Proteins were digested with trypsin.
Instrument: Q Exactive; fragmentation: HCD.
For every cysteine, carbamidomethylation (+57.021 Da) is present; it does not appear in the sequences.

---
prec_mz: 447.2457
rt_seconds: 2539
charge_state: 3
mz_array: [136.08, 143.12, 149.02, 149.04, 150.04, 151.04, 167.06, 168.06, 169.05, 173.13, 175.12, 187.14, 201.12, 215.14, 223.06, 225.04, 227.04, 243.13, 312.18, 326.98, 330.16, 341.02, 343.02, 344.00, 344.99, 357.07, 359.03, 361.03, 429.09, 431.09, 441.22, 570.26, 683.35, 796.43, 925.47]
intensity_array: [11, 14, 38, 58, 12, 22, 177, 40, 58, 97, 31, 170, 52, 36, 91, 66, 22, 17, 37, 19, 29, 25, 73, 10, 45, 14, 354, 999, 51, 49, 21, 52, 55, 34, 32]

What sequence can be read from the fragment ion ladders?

For precursor m/z 447.2457 and charge 3+: neutral mass 1338.715 Da.

y series read C-terminus first; origin at water plus a proton (19.018):
y1 175.12: +156.10 = R
y2 312.18: +137.06 = H
y3 441.22: +129.04 = E
y4 570.26: +129.04 = E
y5 683.35: +113.09 = L/I
y6 796.43: +113.08 = L/I
y7 925.47: +129.04 = E
Last y ion to whole peptide (MH+): 414.25 = a stretch that the mass alone does not identify

Sequence with mass gaps: (414.25 Da)ELLEEHR. Mass does not tell L from I, so L stands for either.

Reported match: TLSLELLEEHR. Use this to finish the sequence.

414.25 Da is TLSL, whose residues add up to 414.248.
The peptide's calculated mass is 1338.714 Da.

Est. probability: 0.99
Labelled peaks:
187.14,a2
683.35,y5
570.26,y4
312.18,y2
215.14,b2
796.43,y6
925.47,y7
175.12,y1
441.22,y3